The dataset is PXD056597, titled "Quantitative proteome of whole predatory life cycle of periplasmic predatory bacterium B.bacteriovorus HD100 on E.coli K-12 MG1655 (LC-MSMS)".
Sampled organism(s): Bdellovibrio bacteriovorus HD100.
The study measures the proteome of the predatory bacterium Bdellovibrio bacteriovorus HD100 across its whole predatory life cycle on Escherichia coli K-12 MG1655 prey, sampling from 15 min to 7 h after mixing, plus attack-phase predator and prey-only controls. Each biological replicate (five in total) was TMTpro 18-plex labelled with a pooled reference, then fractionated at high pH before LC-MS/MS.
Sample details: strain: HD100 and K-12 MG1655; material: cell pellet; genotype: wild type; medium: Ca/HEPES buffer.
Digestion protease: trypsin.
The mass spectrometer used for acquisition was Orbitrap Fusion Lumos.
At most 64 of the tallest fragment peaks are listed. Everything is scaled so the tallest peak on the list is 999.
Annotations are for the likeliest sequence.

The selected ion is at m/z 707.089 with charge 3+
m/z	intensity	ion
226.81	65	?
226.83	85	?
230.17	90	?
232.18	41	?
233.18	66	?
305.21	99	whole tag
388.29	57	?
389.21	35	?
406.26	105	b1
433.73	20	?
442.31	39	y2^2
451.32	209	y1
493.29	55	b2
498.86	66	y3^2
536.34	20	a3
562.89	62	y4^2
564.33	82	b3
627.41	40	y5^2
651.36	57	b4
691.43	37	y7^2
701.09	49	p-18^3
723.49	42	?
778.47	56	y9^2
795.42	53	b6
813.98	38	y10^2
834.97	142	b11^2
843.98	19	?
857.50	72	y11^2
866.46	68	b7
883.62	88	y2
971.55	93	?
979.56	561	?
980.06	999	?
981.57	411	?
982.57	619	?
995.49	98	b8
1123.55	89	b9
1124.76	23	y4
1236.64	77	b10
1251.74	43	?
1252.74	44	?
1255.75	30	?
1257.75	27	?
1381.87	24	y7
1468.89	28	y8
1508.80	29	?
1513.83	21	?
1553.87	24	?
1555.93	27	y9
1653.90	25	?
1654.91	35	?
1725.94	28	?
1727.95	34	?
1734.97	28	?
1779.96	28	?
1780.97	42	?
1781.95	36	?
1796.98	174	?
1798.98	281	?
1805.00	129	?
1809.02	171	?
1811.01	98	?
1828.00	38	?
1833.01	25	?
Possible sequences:
1. [TMTpro]-TSASSGAEQIK[TMTpro]K[TMTpro]	confident, 99%
PTMs: a TMTpro tag on the N-terminus, a TMTpro tag on K11 and a TMTpro tag on K12; Elemental formula: C73[13C]21H162N18[15N]6O29; Bond coverage: 11 of 11; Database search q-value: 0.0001; Protein: Putative pilus assembly transmembrane protein (PilQ, Q6MRH2); Organism: Bdellovibrio bacteriovorus; Measured neutral mass: 2118.245 Da; Residues whose order the peaks leave open: none